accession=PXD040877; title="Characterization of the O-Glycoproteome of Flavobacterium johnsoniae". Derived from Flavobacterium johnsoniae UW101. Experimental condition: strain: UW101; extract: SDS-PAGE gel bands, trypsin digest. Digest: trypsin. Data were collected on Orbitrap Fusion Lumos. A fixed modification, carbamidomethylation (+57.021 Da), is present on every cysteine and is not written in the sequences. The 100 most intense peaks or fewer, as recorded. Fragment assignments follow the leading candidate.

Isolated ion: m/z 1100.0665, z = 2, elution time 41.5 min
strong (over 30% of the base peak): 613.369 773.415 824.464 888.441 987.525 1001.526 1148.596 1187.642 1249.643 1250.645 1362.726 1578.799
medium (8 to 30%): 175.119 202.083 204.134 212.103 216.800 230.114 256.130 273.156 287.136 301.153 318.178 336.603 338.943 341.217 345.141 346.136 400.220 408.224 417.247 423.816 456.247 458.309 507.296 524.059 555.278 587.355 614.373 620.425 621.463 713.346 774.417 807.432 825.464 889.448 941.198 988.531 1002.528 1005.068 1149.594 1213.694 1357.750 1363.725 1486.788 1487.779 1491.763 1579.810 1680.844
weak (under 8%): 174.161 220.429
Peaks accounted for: [(204.134, "y2"), (318.178, "y3"), (417.247, "y4"), (613.369, "y6"), (824.464, "y8"), (987.525, "y9"), (1187.642, "y11"), (1357.750, "y13"), (1486.788, "y14"), (230.114, "b2"), (345.141, "b3"), (713.346, "b7"), (301.153, "y3-NH3"), (400.220, "y4-NH3"), (807.432, "y8-NH3"), (212.103, "b2-H2O"), (256.130, "internal-PTG"), (408.224, "internal-PNPV"), (507.296, "internal-PNPVV"), (555.278, "internal-PTGIEG"), (614.373, "y6 isotope"), (825.464, "y8 isotope"), (988.531, "y9 isotope"), (1487.779, "y14 isotope")]
Putative peptide: TQDPTGIEGLSLYPNPVVNGK (very high, 99%)
Chemical formula: C97H155N25O33; Error: -1.6 ppm; Matched intensity: 42%; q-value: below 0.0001